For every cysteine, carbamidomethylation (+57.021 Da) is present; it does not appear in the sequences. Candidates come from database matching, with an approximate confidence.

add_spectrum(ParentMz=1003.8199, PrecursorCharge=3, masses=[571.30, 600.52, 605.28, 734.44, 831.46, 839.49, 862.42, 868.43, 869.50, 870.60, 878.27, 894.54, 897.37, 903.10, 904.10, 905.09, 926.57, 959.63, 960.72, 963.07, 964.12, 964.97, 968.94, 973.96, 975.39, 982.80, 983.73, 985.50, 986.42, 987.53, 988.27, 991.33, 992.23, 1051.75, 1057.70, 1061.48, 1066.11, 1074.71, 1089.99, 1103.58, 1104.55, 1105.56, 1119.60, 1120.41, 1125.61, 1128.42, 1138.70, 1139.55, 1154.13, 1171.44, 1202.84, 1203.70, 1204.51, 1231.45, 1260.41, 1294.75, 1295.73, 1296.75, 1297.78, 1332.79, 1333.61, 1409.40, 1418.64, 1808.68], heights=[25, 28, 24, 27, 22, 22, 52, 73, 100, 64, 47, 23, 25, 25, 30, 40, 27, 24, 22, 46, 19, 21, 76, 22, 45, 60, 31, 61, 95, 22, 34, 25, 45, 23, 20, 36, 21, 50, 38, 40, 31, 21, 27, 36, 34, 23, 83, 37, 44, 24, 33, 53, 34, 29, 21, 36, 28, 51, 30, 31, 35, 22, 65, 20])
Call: SLDSSLTGAGPEDKFSSVQQLQEMEGLR, probability 0.90
Calculated mass: 3008.4397 Da; Intensity explained: 32%; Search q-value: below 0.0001; Observed mass: 3008.438 Da; Stretches of unproven order: S1-A9, E12-V18, M24-E25, G26-L27
Marked peaks: 605.28 y5; 734.44 y6; 831.46 b17-H2O²⁺; 862.42 y7; 975.39 y8; 986.42 b11; 987.53 b11 iso1; 1061.48 y18²⁺; 1074.71 b21²⁺; 1089.99 y19²⁺; 1103.58 y9; 1104.55 y9 iso1; 1138.70 b22²⁺; 1202.84 b23²⁺; 1231.45 y10; 1260.41 y23²⁺ or b24-NH3²⁺; 1333.61 b25²⁺; 1409.40 b27-H2O²⁺; 1418.64 b27²⁺

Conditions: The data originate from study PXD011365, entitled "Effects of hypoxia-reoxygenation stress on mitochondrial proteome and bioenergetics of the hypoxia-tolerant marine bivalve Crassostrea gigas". The sample was prepared from Magallana gigas. Conditions of this sample: material: gill mitochondria; extract: phosphoprotein-enriched mitochondrial proteins. Proteins were proteolysed with trypsin. The fragment scans are low resolution (about ±0.5 m/z).